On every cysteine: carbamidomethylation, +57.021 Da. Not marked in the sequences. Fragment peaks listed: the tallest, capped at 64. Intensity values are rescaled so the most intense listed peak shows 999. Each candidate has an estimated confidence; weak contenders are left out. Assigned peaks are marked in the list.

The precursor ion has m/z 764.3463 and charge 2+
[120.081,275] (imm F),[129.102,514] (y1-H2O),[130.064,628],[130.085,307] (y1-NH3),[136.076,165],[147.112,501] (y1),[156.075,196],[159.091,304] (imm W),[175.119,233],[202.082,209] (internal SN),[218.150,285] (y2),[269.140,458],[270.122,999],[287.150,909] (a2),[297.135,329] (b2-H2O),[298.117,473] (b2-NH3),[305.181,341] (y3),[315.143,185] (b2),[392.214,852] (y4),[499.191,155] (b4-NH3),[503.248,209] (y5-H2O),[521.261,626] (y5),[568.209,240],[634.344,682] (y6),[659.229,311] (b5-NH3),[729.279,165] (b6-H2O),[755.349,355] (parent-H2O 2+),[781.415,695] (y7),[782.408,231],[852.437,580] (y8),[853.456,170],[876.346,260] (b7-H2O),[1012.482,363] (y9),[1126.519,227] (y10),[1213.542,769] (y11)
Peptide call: QWSNCAFLESSAK
Confidence: firm
Modified residues: only the fixed ones; Theoretical neutral mass: 1526.6824 Da; Share of listed intensity explained: 77%; Bond coverage: 11 of 12; From protein: Ras-related protein Rap-1b (Rap1b, Q62636); Position in protein: 137-149; Organism: Rattus norvegicus; Order not fixed by the main ion series: Q1-W2

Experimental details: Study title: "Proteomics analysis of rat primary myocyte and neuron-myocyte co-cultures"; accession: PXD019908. Origin (species): Rattus norvegicus. Digestion of the proteins employed trypsin. The mass spectrometer used for acquisition was Q Exactive.